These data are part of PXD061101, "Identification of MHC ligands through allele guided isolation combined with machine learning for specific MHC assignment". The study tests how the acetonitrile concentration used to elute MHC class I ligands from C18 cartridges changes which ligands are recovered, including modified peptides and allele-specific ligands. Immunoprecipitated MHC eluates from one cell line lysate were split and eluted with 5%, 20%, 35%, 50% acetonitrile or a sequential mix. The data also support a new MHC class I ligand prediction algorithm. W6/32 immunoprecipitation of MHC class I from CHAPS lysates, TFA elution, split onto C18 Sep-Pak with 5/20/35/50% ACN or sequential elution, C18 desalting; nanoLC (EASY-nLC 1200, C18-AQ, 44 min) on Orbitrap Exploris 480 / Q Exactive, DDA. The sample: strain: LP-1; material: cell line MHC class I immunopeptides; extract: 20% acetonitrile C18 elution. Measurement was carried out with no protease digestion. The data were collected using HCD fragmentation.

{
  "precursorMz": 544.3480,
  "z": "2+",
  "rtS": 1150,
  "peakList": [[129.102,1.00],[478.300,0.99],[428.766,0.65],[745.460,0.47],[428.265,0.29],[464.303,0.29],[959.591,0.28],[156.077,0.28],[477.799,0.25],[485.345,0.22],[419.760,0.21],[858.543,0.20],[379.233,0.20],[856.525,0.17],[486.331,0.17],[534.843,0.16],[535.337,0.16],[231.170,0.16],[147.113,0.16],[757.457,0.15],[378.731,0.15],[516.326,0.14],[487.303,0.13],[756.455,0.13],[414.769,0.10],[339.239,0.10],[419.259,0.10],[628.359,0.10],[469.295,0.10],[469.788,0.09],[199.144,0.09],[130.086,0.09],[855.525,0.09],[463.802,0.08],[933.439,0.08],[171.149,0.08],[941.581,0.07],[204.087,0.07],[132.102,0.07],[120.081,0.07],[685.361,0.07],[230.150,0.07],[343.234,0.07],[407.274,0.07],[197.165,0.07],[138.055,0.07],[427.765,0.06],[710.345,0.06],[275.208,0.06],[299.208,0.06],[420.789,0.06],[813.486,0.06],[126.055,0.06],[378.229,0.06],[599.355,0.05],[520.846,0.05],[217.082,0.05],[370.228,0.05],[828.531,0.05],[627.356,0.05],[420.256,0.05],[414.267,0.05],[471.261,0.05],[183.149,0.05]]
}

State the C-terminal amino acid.
Lysine, written K.

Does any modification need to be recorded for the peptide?
No.

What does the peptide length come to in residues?
9 residues.

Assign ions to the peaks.
129.102 (y1-H2O), 745.460 (y6), 959.591 (y8), 485.345 (y4), 858.543 (y7), 535.337 (precursor-H2O 2+), 147.113 (y1), 130.086 (y1-NH3), 941.581 (b8), 230.150 (b2), 343.234 (b3), 275.208 (y2), 813.486 (b7)

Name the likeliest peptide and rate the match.
KTLPYPLKK
Conf.: near certain
Could also be: -

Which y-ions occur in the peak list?
y1, y2, y4, y6, y7 and y8.

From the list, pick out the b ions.
b2, b3, b7 and b8.

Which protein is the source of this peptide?
PR domain zinc finger protein 1 (PRDM1, O75626), residues 560 to 568.

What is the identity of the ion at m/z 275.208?
The ion at m/z 275.208 is y2, corresponding to the last 2 residues (KK), charge 1+.